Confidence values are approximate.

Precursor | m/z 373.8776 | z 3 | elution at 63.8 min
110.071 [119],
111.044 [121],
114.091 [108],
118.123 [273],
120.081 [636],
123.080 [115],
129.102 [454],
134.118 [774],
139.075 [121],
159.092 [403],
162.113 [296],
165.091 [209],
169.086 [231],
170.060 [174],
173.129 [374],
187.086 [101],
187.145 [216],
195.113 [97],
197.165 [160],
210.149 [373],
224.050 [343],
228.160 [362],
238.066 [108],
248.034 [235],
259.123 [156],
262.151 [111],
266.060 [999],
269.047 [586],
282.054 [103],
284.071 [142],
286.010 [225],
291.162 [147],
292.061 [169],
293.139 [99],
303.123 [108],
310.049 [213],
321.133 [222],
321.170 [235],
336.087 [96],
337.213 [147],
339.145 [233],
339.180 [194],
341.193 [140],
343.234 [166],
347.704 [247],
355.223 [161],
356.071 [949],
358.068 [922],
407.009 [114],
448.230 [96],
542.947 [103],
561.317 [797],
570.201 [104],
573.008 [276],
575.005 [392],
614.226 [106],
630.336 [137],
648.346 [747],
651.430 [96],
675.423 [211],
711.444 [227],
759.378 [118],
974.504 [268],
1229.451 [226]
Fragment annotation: {"y4": 561.32, "y5": 648.35, "b3": 343.23, "y1-H2O": 114.09, "y5-H2O": 630.34, "y6-H2O": 759.38, "y8-NH3": 974.50, "imm(W)": 159.09}
Interpretation: KTLESWRSL
Est. probability: 0.90
Backbone bonds with an ion: 3 of 8
Protein's organism: Homo sapiens
Residues whose order the peaks leave open: K1-L3, W6-L9

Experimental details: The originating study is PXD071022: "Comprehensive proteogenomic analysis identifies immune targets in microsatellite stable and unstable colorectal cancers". Biological source: Homo sapiens. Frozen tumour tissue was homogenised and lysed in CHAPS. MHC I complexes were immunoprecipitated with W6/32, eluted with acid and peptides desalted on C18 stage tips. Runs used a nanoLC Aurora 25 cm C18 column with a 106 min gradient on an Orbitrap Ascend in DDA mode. Recorded for this sample: material: primary tumor tissue (colon); clinical group: gastrointestinal stromal tumor; extract: HLA class I peptides (W6/32 immunoprecipitation). No enzymatic digestion preceded the measurement of these peptides. Instrument of acquisition: Orbitrap Ascend.